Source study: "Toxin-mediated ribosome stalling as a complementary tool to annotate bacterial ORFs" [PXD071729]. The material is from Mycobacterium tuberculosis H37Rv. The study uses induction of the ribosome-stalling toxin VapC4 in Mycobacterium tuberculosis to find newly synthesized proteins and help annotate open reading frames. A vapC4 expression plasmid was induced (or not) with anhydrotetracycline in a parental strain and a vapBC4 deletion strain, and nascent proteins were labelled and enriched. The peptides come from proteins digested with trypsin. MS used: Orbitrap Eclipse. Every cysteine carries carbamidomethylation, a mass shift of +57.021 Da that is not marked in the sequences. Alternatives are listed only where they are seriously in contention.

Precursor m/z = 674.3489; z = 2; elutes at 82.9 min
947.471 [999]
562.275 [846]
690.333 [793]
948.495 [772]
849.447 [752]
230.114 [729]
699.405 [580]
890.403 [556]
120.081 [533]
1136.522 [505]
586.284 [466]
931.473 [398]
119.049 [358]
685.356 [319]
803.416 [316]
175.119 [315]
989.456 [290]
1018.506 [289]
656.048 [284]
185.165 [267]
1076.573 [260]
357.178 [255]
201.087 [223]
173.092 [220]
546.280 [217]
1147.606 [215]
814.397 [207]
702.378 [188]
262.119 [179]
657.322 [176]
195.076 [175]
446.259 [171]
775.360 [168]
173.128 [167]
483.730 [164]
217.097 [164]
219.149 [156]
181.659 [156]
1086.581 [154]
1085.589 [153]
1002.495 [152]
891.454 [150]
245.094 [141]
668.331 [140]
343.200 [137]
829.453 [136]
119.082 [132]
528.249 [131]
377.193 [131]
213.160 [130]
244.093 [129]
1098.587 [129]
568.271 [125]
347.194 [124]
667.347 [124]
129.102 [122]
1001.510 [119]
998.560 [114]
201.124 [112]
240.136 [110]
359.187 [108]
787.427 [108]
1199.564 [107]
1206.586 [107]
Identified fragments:
175.119 → y1 +R
702.378 → y6
849.447 → y7 +F
1076.573 → y10 +GAV
1147.606 → y11 +A
201.087 → b2 +AE
685.356 → y6-NH3
173.092 → a2
120.081 → imm. F
What it could be:
- AEAGAVFDDVVVR	90%
Error: +0.2 ppm
Intensity explained: 18%
Bond coverage: 5 of 12
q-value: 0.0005
Protein match: UDP-N-acetylenolpyruvoylglucosamine reductase (murB, P9WJL9)
Residues: 100-112
Protein's organism: Mycobacterium tuberculosis
Observed mass: 1346.683 Da
Order not shown by the fragments: A1-E2, G4-V6, D8-V12